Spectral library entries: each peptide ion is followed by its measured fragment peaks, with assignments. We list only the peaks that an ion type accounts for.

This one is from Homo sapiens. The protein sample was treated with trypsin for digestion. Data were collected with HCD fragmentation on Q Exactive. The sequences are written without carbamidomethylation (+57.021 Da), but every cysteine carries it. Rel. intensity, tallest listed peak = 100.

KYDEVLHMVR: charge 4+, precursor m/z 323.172
(101.108 3) a1
(102.055 17) Imm-E
(104.053 4) Imm-M
(110.072 82) Imm-H
(112.087 4) Imm-R-NH3
(136.076 48) Imm-Y
(158.092 5) y1-NH3
(175.119 35) y1
(203.121 9) internal MV-CO
(223.156 9) internal LH-CO
(231.116 5) internal MV
(241.110 3) internal HM-CO
(251.150 22) internal LH
(257.160 8) y2-NH3
(269.106 11) internal HM
(271.647 100) y4^2
(274.157 4) b2-H2O
(274.187 15) y2
(292.166 4) b2
(328.190 14) y5^2
(368.175 4) internal HMV
(382.189 4) internal LHM
(388.200 4) y3-NH3
(389.180 4) b3-H2O
(405.227 70) y3
(542.286 24) y4
(655.371 6) y5
Match confidence: firm, 99%